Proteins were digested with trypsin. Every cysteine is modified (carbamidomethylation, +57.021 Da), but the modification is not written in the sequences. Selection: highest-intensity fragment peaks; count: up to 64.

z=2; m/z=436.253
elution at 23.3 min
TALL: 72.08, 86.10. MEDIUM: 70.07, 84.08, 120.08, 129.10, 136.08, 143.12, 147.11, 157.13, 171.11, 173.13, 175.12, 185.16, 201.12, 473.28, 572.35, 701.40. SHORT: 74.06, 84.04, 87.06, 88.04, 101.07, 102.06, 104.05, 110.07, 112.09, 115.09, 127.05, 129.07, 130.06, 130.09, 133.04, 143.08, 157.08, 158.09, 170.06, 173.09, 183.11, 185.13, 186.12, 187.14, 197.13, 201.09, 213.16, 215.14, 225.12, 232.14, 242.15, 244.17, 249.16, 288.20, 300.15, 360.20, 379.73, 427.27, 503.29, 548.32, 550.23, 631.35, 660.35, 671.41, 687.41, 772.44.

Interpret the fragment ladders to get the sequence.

Precursor record: m/z 436.253 | charge 2+ | neutral mass 870.491 Da.

y series, C-terminal residue first, counted from water plus a proton (19.018):
y1 175.12: +156.10 = R
y2 232.14: +57.02 = G
y3 360.20: +128.06 = Q
y4 473.28: +113.08 = L/I
y5 572.35: +99.07 = V
y6 701.40: +129.05 = E
y7 772.44: +71.04 = A
Last y ion to whole peptide (MH+): 99.06 = V

Beginning at a proton (1.007), read the b ions from the N-terminus:
b2 171.11: +170.10 = a gap that may be A + V, or G + L/I (this step gives no order)
b3 300.15: +129.04 = E

The assignment is VAEVLQGR, and calculation gives its mass as 870.492 Da. The mass differences alone cannot distinguish L from I.

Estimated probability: 99%
Peaks accounted for: 72.08: immonium V, 84.04: immonium E-H2O, 86.10: immonium L/I, 101.07: immonium Q, 102.06: immonium E, 112.09: immonium R-NH3, 143.12: a2, 158.09: y1-NH3, 171.11: b2, 173.09: internal-AE-CO, 175.12: y1, 185.16: internal-VL-CO, 201.09: internal-AE, 213.16: internal-VL, 232.14: y2, 242.15: internal-LQ, 300.15: b3, 360.20: y3, 473.28: y4, 572.35: y5, 701.40: y6, 772.44: y7